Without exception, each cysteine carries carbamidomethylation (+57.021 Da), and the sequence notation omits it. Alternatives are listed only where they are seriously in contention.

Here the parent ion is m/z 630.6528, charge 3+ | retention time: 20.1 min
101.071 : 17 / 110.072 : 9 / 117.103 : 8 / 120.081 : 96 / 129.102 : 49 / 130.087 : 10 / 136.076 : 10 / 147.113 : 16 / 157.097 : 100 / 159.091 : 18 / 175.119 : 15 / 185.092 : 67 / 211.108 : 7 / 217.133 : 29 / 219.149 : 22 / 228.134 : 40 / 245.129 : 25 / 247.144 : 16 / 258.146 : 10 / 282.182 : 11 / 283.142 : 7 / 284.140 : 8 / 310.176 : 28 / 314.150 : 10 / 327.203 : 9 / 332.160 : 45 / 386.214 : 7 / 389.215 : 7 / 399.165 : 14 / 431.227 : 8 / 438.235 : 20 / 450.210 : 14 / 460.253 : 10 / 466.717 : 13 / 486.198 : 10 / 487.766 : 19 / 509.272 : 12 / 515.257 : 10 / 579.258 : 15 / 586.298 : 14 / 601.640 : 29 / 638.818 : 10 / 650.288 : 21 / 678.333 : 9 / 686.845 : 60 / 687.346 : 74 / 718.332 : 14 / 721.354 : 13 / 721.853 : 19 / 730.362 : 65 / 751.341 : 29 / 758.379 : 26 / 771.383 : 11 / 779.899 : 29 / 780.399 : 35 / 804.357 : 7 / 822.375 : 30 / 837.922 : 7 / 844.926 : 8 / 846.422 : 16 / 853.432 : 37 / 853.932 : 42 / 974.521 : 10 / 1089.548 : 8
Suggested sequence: SPFVSPWDKKEEANQK
Probability: 0.99
Close rivals: none in contention
Modifications: none | Calculated monoisotopic mass: 1888.9319 Da | Mass error: +2.5 ppm | Share of listed intensity explained: 74% | Bond coverage: 12 of 15 | Protein: Putative ATP-dependent RNA helicase DHX57 (DHX57, Q6P158) | Residues: 1095-1110 | Organism: Homo sapiens
Marked peaks:
157.10: a2
120.08: immonium F
687.35: y11²⁺+i
185.09: b2
730.36: y12²⁺
686.85: y11²⁺
129.10: y1-H2O
332.16: b3
853.93: y14²⁺+i
853.43: y14²⁺
780.40: y13²⁺+i
779.90: y13²⁺
601.64: y15³⁺
217.13: internal PF-CO
245.13: internal PF
219.15: internal FV-CO
487.77: y8²⁺
721.85: y12-NH3²⁺
159.09: immonium W
101.07: immonium Q
247.14: internal FV
147.11: y1
846.42: y7
399.17: internal PWD
718.33: y6
721.35: y12-H2O²⁺
771.38: y13-NH3²⁺
314.15: b3-H2O
974.52: y8
130.09: y1-NH3
258.15: y2-NH3
460.25: y4
486.20: internal SPWD
678.33: y11-NH3²⁺
284.14: internal PW
1089.55: y9
844.93: y14-NH3²⁺
431.23: b4
389.22: y3

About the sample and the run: This one is from Homo sapiens. The sample: strain: 5-8F nasopharyngeal carcinoma cell line; material: cell lysate; health: nasopharyngeal carcinoma; extract: anti-EphA2 co-immunoprecipitate, SDS-PAGE in-gel tryptic digest. Peptides were generated by digestion with trypsin. Acquisition details: instrument Q Exactive, fragmentation HCD.